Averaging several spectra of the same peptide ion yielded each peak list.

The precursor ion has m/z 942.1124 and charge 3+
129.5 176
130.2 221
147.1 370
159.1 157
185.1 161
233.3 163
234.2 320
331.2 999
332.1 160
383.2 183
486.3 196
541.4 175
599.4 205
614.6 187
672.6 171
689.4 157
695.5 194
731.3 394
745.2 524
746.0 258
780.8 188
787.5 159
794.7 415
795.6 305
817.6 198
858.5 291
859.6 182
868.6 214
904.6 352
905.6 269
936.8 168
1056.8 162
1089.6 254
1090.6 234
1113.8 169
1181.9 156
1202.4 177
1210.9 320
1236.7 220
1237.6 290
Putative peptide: SGPYGHIFRPDN[Deamidated]FVFGQSGAGNNWAK (high, 90%) or SGPYGHIFRPDNFVFGQ[Deamidated]SGAGNNWAK (very low, 5%)
Modifications: deamidation on N12
Elemental formula: C129H178N36O37
Intensity explained: 39%
Cleavages seen: 10 of 25
Peak annotations (top candidate): 745.2 b13^2+; 794.7 b14^2+; 147.1 y1; 904.6 y9; 1210.9 y22^2+; 1089.6 y11; 130.2 y1-17; 1236.7 y12; 868.6 b15^2+; 599.4 b6; 817.6 y8; 614.6 b11^2+; 1113.8 y20^2+; 159.1 immonium W; 689.4 y6

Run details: Derived from Zea mays. Fragmentation mode: HCD. Fragments were measured at unit resolution, so match them within 0.5 m/z.